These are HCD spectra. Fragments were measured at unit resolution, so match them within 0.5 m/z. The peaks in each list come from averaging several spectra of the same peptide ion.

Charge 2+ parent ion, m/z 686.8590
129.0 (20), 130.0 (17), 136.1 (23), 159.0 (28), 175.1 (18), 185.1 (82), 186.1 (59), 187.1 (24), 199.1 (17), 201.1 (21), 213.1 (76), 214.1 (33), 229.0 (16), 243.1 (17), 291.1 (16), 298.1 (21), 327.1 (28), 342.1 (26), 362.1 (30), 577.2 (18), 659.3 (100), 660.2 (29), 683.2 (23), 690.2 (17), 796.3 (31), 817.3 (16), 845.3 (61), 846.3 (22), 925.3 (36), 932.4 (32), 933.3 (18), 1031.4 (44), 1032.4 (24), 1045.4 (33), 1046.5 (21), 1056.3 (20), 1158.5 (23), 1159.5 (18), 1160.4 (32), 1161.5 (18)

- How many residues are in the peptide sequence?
  Length: 13 residues.

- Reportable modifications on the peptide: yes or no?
  Negative.

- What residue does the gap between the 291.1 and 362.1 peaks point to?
  Measured gap 71.0 versus residue mass 71.0: a match to alanine (A).

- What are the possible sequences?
  VLEWGEPTVASGK - 99%

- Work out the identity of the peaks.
  291.1 is y3 | 362.1 is y4 | 659.3 is y7 | 845.3 is y9 | 1031.4 is y10 | 1160.4 is y11 | 213.1 is b2 | 342.1 is b3 | 129.0 is y1-H2O | 185.1 is a2 | 159.0 is immonium W | 660.2 is y7 iso1 | 846.3 is y9 iso1 | 1032.4 is y10 iso1 | 1161.5 is y11 iso1

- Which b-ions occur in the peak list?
  b2 and b3.

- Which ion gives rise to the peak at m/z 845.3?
  That's y9 at m/z 845.3, in other words the last 9 residues (GEPTVASGK), charge 1+.